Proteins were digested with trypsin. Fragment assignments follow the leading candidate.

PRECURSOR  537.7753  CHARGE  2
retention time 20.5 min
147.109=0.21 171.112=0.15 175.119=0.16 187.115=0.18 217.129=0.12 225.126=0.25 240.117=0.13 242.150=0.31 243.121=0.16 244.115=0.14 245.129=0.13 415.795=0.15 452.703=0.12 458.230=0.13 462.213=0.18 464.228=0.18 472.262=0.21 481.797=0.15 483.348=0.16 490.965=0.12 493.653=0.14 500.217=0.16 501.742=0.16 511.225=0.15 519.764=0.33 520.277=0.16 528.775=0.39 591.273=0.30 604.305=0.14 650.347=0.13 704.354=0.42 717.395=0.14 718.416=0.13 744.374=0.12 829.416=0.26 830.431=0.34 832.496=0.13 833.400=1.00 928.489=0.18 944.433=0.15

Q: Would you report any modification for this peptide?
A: No, nothing to report.

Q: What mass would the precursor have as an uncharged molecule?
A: 1073.536 Da, i.e. (m/z − 1.00728) × 2.

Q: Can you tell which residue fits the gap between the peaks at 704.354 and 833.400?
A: Gap 129.046: glutamate (E), residue mass 129.043.

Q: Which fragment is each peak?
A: 175.119: y1 +R; 591.273: y5; 704.354: y6 +L; 833.400: y7 +E; 242.150: b2 +LQ; 944.433: y8-NH3; 225.126: b2-NH3; 528.775: p-H2O^2

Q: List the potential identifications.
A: LQELEDTAR, 99%

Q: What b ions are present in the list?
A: b2.

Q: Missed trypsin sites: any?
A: There are none.

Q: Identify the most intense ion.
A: What appears at m/z 833.400 is y7, namely the last 7 residues (ELEDTAR), charge 1+.

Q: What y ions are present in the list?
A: y1, y5, y6 and y7.